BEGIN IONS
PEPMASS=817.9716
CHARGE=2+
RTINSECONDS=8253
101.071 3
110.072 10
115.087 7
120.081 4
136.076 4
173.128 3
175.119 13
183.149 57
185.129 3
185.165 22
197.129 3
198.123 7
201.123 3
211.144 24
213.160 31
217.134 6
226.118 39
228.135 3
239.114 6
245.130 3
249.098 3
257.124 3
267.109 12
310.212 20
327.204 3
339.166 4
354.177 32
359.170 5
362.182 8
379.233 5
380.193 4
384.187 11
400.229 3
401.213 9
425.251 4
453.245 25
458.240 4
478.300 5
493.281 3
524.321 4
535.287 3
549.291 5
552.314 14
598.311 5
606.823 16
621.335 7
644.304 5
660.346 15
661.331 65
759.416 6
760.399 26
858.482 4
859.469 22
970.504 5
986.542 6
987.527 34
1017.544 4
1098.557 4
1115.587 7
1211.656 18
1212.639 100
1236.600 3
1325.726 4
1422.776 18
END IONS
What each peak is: 101.071 (imm(Q)), 136.076 (imm(Y)), 175.119 (y1), 183.149 (int LP-CO), 185.165 (a2), 197.129 (int VP), 198.123 (int PQ-CO), 211.144 (int LP), 213.160 (b2), 226.118 (int PQ), 228.135 (int QV), 257.124 (int QQ), 310.212 (b3), 327.204 (int QVV), 354.177 (int PQQ), 384.187 (y3-NH3), 401.213 (y3), 453.245 (int PQQV), 552.314 (int PQQVV), 598.311 (y10-NH3++), 606.823 (y10++), 644.304 (y5-NH3), 661.331 (y5), 760.399 (y6), 859.469 (y7), 970.504 (y8-NH3), 987.527 (y8), 1098.557 (y9-NH3), 1115.587 (y9), 1212.639 (y10), 1325.726 (y11), 1422.776 (y12)
Sequences that fit:
* VLPIPQQVVPYPQ[Deamidated]R, 99%
PTMs: deamidation on Q13
Elemental formula: C77H123N19O20
Precursor mass error: +5.8 ppm
Bond coverage: 10 of 13
Protein: Beta-casein (CSN2, P05814)
Stretches of unproven order: V1-L2, P10-Y11, P12-Q13

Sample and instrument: Origin (species): Homo sapiens. Recorded for this sample: material: breast tumour tissue (FFPE) spiked with super-SILAC mix. Digest: trypsin. Fragmentation mode: HCD.